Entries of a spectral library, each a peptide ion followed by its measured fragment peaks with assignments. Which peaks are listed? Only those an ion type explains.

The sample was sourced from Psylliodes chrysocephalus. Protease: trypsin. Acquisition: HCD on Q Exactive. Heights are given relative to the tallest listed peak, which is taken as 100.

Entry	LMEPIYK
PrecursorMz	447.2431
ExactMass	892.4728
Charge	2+
          peak_mz RelativeIntensity               ion
-----------------------------------------------------
           86.097               100      L/I immonium
          217.137                58                a2
          520.313                22                y4
          310.176                21                y2
          245.132                17                b2
          631.343                14            y5-H2O
          136.076                14        Y immonium
          129.102                13            y1-H2O
          147.113                10                y1
          649.355                10                y5
          780.390                 8                y6
          211.144                 7       PI internal
          261.090                 6       ME internal
          183.149                 6    PI-CO internal
           84.081                 5    K-NH3 immonium
          130.086                 4            y1-NH3
          102.055                 4        E immonium
          104.053                 4        M immonium
Estimated probability: 0.99

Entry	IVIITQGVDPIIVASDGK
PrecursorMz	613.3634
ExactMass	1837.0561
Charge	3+
          peak_mz RelativeIntensity               ion
-----------------------------------------------------
          689.383               100                y7
          213.160                92                b2
          576.298                90                y6
          185.165                84                a2
          477.230                68                y5
          899.521                51                y9
          326.244                44                b3
          183.149                39    PI-CO internal
          450.265                32              y9++
          227.175                31       II internal
          199.180                31    II-CO internal
          406.192                28                y4
          129.102                25            y1-H2O
          204.134                24                y2
         1014.545                24               y10
          211.144                22       PI internal
          230.113                17          y5-H2O++
          326.172                15      DPI internal
          324.226                14      PII internal
          802.466                14                y8
          725.451                13                b7
Estimated probability: 0.90

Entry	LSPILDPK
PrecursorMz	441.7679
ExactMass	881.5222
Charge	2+
          peak_mz RelativeIntensity               ion
-----------------------------------------------------
          244.165               100                y2
          439.254                53     PILD internal
           86.097                40      L/I immonium
          173.128                27                a2
          201.123                20                b2
          129.102                14            y1-H2O
          341.709                12              y6++
           70.066                11        P immonium
          147.113                11                y1
          682.414                11                y6
          226.154                 9            y2-H2O
           84.081                 6    K-NH3 immonium
          472.272                 3                y4
          324.227                 3      PIL internal
          130.086                 3            y1-NH3
Estimated probability: 0.98